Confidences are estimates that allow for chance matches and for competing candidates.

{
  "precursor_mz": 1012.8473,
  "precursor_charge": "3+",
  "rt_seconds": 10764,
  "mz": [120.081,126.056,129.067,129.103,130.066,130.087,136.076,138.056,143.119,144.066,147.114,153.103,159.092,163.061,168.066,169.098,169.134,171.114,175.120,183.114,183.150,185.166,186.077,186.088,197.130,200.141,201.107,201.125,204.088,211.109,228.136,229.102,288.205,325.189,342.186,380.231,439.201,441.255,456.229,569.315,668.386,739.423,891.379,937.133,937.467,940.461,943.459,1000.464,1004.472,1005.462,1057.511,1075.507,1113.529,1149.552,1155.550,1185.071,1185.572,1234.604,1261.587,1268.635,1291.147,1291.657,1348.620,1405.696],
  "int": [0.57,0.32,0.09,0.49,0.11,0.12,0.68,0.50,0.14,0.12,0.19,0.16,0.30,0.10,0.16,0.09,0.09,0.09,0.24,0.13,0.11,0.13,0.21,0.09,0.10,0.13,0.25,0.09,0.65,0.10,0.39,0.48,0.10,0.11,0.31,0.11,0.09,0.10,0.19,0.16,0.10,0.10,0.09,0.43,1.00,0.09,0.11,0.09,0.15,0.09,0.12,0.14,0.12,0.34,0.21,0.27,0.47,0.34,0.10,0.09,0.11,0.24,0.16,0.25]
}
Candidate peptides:
1) LNPMIVAGQIDTYSQHISQFC(cam)SQSLAK: probable, 90%
Error: +11.7 ppm | Matched intensity: 57% | Bond coverage: 12 of 26 | Measured neutral mass: 3035.520 Da | Order taken from the database: L1-N2, G8-I10, D11-Q15, S18-Q19, F20-A26
Ions assigned: 120.081 (imm F) | 129.103 (y1-H2O+) | 130.087 (y1-NH3+) | 136.076 (imm Y) | 147.114 (y1+) | 200.141 (a2+) | 201.125 (y2-NH3+) | 211.109 (b2-NH3+) | 228.136 (b2+) | 325.189 (b3+) | 342.186 (int(PMI)) | 439.201 (b4-NH3+) | 441.255 (int(PMIV)) | 456.229 (b4+) | 569.315 (b5+) | 668.386 (b6+) | 739.423 (b7+) | 937.133 (y25+++) | 937.467 (y25+++ 13C) | 940.461 (y8+) | 1000.464 (y17++) | 1149.552 (y20++) | 1155.550 (y10+) | 1185.071 (y21++) | 1185.572 (y21++ 13C) | 1234.604 (y22++) | 1268.635 (y11+) | 1291.147 (y23++) | 1291.657 (y23++ 13C) | 1405.696 (y12+)

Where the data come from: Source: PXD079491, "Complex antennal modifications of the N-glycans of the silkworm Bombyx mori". Sample source (organism): Bombyx mori. Recorded for this sample: extract: HILIC glycopeptide enrichment, trypsin in-solution digest. The proteins were cleaved with trypsin. The spectra come from Q Exactive HF, and fragmentation was by HCD.